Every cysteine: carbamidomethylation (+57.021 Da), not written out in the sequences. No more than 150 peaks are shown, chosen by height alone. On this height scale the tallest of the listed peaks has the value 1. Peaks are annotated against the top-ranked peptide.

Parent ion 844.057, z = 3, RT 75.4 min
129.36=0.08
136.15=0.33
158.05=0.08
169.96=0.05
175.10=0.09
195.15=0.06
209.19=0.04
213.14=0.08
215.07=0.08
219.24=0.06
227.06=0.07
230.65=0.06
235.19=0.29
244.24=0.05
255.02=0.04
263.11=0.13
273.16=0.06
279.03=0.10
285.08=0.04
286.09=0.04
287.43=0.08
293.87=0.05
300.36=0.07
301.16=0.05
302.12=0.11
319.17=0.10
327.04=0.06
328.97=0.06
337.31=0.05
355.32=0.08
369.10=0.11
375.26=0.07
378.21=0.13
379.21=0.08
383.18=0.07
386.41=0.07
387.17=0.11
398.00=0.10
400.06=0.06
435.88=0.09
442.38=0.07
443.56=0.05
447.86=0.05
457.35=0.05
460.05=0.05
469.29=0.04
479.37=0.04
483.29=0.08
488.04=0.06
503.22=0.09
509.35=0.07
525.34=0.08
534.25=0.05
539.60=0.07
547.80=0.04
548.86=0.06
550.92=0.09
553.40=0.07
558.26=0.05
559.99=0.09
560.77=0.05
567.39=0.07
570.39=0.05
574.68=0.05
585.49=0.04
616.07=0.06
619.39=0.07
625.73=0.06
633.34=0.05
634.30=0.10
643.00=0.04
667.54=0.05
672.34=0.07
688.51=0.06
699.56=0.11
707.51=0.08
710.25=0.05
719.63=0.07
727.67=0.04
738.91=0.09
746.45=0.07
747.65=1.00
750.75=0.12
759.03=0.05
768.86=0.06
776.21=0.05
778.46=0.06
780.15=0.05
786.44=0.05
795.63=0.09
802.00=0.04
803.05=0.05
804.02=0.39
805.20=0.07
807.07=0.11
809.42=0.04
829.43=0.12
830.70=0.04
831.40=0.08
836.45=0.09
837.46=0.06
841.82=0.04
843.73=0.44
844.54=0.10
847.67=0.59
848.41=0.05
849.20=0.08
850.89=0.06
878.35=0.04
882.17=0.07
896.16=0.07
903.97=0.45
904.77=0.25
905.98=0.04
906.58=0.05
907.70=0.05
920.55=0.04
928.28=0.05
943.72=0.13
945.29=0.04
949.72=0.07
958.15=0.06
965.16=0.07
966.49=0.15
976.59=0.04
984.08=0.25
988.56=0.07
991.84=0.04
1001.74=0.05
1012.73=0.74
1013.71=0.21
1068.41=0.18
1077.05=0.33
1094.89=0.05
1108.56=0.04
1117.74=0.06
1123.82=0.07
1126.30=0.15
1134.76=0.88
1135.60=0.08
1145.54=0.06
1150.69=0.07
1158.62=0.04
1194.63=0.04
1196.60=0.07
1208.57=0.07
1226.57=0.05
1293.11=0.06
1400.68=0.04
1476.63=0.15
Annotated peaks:
- 136.15: imm Y
- 175.10: y1
- 235.19: a2
- 263.11: b2
- 369.10: y3-H2O
- 378.21: b3
- 387.17: y3
- 525.34: y4-H2O
- 634.30: y10++
- 672.34: y5
- 747.65: y12++
- 804.02: y13++
- 807.07: b14-H2O++
- 847.67: y14++
- 903.97: y15++
- 984.08: y16++
- 1012.73: y17++
- 1077.05: y18++
- 1134.76: y19++
- 1476.63: y12-NH3
Leading candidate: VYDEGCLSIPEFYGEVERPDR
Posterior probability: 0.99
Modified residues: only the fixed ones
Elemental formula: C111H164N28O38S
Explained intensity: 41%
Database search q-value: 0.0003
From protein: Peptide deformylase (def, B7KVW5)
Observed mass: 2529.149 Da
Stretches of unproven order: V1-Y2, P10-E11, F12-V16, E17-R18, P19-D20

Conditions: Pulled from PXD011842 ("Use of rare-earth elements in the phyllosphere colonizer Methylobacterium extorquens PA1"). The sample was sourced from Methylorubrum extorquens PA1. The proteins underwent trypsin digestion. MS instrument: Orbitrap Fusion | fragmentation: HCD. Expect fragment mass errors of up to 0.5 m/z.